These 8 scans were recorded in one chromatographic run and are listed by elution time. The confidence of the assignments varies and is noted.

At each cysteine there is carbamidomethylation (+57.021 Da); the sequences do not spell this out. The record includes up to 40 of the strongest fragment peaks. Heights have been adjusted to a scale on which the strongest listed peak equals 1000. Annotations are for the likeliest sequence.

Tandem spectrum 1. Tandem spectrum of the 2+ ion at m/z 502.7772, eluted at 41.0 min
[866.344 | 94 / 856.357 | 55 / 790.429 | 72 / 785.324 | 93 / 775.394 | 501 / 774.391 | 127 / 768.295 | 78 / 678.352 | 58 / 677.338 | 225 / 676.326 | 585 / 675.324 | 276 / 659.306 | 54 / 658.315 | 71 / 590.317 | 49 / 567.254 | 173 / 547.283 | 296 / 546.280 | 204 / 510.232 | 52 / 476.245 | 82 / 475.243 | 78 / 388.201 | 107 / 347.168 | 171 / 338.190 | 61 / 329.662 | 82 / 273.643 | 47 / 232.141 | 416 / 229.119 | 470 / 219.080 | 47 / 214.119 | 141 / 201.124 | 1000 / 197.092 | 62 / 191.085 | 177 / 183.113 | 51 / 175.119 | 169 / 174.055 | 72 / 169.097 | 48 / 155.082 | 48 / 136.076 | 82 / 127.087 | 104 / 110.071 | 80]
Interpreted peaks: 197.092 -> b2-17 | 214.119 -> b2 | 590.317 -> y5 | 677.338 -> y6 | 790.429 -> y7
Candidate: VNISTNVEK selected as M+1 [70%]

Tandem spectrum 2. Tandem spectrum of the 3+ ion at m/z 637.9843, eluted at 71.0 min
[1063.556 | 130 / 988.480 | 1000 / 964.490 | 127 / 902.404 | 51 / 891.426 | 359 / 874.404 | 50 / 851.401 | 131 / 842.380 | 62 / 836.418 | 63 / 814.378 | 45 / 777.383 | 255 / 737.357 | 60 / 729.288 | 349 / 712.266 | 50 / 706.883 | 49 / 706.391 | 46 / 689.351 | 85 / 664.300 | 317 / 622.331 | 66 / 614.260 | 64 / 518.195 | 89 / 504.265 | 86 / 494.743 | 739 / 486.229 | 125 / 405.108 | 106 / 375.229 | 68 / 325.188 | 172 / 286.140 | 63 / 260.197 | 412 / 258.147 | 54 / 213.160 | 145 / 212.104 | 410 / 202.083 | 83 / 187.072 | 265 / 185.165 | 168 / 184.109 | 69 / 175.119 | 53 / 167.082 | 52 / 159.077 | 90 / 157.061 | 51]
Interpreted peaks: 202.083 -> b2 | 258.147 -> y2-18 | 664.300 -> b6 | 689.351 -> y6 | 777.383 -> b7 | 836.418 -> y7 | 874.404 -> b8-17 | 891.426 -> b8
Candidate: SNPIHN[Deamidated]LNNAFNVAEEK [55%]; SN[Deamidated]PIHNLNNAFNVAEEK [10%]

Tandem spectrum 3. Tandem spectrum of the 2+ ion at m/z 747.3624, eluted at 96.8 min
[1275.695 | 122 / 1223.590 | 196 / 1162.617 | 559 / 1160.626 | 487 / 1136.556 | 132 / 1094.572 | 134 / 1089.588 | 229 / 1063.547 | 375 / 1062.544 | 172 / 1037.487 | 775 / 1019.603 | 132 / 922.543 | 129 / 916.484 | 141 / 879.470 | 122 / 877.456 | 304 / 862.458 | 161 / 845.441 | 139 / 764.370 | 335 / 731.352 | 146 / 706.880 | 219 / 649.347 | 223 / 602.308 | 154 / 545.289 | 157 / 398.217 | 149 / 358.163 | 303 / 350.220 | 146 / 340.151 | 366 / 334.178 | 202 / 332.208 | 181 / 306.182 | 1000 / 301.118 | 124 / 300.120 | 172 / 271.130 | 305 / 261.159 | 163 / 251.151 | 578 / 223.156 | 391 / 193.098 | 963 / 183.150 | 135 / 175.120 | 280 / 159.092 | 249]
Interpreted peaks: 175.120 -> y1 | 271.130 -> b2 | 340.151 -> b3-18 | 358.163 -> b3 | 649.347 -> y5 | 764.370 -> y6 | 877.456 -> y7 | 1037.487 -> y8 | 1136.556 -> y9 | 1223.590 -> y10
Candidate: [Acetyl]-LDSVCIDNNVFR [80%]

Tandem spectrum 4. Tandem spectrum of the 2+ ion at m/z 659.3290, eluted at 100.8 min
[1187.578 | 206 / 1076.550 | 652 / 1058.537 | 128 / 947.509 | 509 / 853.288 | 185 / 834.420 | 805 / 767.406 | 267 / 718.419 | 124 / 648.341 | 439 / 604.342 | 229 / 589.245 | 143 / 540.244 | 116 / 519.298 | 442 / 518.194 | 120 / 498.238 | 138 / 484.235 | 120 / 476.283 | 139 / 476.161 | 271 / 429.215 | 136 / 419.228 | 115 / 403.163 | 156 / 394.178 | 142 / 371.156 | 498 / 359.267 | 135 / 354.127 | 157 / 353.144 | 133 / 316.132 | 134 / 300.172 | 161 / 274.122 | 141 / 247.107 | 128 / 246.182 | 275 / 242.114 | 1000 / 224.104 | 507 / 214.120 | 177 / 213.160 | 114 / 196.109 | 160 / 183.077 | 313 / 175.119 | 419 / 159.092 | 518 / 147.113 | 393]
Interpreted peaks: 147.113 -> y1 | 159.092 -> Imm-W | 213.160 -> int. IV | 214.120 -> a2 | 224.104 -> b2-18 | 242.114 -> b2 | 246.182 -> y2 | 274.122 -> int. CI | 300.172 -> int. LW | 316.132 -> int. WE | 353.144 -> b3-18 | 354.127 -> b3-17 | 359.267 -> y3 | 371.156 -> b3 | 403.163 -> int. ECI | 429.215 -> int. ELW | 476.161 -> int. WEC | 519.298 -> y4 | 589.245 -> int. LWEC | 648.341 -> y5 | 834.420 -> y6 | 947.509 -> y7 | 1058.537 -> y8-18 | 1076.550 -> y8 | 1187.578 -> y9-17
Candidate: [Acetyl]-AQELWECIVK [85%]
Formula: C59H92N14O18S
Monoisotopic mass: 1316.6435 Da
Bond coverage: 8 of 9
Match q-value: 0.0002
Order taken from the database: A1-Q2

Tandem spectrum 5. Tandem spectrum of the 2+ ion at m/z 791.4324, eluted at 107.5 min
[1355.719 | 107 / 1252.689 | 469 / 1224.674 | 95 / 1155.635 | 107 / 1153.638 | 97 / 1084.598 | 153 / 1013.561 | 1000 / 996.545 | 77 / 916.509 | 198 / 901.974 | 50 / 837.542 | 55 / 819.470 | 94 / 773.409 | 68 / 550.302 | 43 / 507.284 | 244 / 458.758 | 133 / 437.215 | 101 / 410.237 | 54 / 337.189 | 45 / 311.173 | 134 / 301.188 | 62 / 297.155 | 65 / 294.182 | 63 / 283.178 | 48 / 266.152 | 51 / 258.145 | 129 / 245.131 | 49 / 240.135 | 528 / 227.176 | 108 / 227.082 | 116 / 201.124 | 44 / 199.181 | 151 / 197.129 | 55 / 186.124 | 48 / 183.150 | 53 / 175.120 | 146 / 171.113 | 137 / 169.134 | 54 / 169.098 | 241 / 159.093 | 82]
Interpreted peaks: 159.093 -> Imm-W | 169.098 -> int. AP | 171.113 -> b2 | 175.120 -> y1 | 201.124 -> int. LS | 240.135 -> b3-18 | 258.145 -> b3 | 266.152 -> int. APP | 311.173 -> b4-18 | 337.189 -> int. PAAP | 458.758 -> y7^2 | 507.284 -> y8^2 | 550.302 -> b7-18 | 916.509 -> y7 | 1013.561 -> y8 | 1084.598 -> y9 | 1155.635 -> y10 | 1252.689 -> y11
Candidate: GLSAPAAPPPLWFTR selected as M+1 [99%]
Formula: C76H113N19O18
Monoisotopic mass: 1579.8511 Da
Bond coverage: 8 of 14
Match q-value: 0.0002
Order taken from the database: G1-L2, P9-T14

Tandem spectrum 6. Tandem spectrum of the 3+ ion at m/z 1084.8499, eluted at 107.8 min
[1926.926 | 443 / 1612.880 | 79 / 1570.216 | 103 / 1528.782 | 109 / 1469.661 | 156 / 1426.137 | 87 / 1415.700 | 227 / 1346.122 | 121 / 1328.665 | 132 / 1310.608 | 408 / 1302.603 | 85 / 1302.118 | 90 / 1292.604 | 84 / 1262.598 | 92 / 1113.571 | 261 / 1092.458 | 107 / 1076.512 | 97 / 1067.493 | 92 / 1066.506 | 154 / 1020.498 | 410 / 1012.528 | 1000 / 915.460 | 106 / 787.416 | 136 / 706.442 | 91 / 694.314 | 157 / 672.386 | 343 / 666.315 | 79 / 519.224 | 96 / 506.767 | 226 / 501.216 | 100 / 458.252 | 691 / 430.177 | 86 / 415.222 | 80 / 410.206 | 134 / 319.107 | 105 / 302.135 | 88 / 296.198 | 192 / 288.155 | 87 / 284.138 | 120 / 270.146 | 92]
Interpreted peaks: 270.146 -> int. SLS-18 | 284.138 -> int. PW | 288.155 -> int. SLS | 296.198 -> b3-18 | 319.107 -> int. SCA | 458.252 -> y3 | 506.767 -> y8^2 | 672.386 -> y5 | 694.314 -> int. PWWSH | 787.416 -> y6 | 915.460 -> y7 | 1012.528 -> y8 | 1067.493 -> y19-17^2 | 1113.571 -> y9 | 1302.118 -> y22-17^2 | 1310.608 -> y22^2 | 1328.665 -> y11 | 1346.122 -> y23^2 | 1415.700 -> y12 | 1426.137 -> y24^2 | 1469.661 -> y25^2 | 1528.782 -> y13 | 1926.926 -> y17
Candidate: ISLSCAPWWSHPDADISSQTPQDTIPWR selected as M+1 [99%]
Formula: C145H211N39O45S
Monoisotopic mass: 3250.5142 Da
Bond coverage: 14 of 27
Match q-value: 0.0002
Order taken from the database: I1-L3, P7-H11, P12-D15, S18-Q19, T24-I25, P26-R28

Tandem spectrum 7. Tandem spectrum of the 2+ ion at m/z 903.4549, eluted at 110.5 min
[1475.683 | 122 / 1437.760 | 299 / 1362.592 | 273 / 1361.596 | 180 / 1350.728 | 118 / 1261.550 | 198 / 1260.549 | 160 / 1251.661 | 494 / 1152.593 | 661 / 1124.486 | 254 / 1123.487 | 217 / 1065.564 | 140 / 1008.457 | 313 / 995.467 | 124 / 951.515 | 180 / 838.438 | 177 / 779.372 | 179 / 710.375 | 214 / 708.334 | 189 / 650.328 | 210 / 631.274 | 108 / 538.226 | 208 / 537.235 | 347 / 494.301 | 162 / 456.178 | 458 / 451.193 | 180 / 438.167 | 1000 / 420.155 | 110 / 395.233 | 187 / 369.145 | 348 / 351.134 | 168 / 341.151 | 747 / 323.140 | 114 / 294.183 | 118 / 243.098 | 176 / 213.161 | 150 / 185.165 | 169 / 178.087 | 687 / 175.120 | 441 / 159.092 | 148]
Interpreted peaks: 178.087 -> a1 | 294.183 -> y2 | 341.151 -> a2 | 351.134 -> b2-18 | 369.145 -> b2 | 395.233 -> y3 | 438.167 -> b3-18 | 456.178 -> b3 | 494.301 -> y4 | 537.235 -> b4-18 | 710.375 -> y6 | 838.438 -> y7 | 951.515 -> y8 | 1065.564 -> y9 | 1152.593 -> y10 | 1251.661 -> y11 | 1350.728 -> y12 | 1437.760 -> y13
Candidate: [Acetyl]-YYSVVSNLQTDVTFK [80%]

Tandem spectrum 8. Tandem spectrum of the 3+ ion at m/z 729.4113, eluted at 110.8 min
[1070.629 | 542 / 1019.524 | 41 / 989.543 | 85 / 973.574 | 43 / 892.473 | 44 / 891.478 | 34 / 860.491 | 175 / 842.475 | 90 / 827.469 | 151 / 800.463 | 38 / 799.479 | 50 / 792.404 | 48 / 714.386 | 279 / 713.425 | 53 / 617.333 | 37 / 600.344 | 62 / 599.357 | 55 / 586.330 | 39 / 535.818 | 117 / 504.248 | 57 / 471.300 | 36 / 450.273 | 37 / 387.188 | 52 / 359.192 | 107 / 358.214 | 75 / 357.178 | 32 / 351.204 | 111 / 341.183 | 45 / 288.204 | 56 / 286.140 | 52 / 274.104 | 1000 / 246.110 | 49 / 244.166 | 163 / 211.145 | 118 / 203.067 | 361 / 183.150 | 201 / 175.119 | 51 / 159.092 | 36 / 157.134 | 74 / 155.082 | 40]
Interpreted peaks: 244.166 -> y2 | 274.104 -> int. SDA | 357.178 -> int. LQD | 358.214 -> int. PIF | 387.188 -> int. SVAE | 471.300 -> int. IPIF | 504.248 -> int. FLQD | 535.818 -> y9^2 | 599.357 -> int. PIFLQ | 600.344 -> y5 | 713.425 -> y6 | 714.386 -> int. PIFLQD | 842.475 -> y7-18 | 860.491 -> y7 | 891.478 -> y16-17^2 | 973.574 -> y8 | 1070.629 -> y9
Candidate: KSVAEGRSDAIPIFLQDIPK selected as M+2 [90%]
Formula: C98H162N26O30
Monoisotopic mass: 2183.1950 Da
Bond coverage: 6 of 19
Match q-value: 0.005
Order taken from the database: K1-I11, Q16-I18, P19-K20

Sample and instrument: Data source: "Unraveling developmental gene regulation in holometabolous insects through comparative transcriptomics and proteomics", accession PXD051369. The sample derives from Bombyx mori. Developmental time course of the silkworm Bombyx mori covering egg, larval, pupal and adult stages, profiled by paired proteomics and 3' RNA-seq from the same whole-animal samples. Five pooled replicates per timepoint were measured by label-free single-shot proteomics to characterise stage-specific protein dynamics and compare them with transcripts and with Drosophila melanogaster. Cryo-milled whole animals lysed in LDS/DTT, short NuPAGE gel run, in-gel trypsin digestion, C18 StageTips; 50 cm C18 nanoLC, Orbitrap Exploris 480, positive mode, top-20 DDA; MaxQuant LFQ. Experimental condition: material: whole animal; time: pupa, day 3 post-pupation; stage: pupa. Proteins were digested with trypsin. Acquisition details: instrument Orbitrap Exploris 480, fragmentation HCD.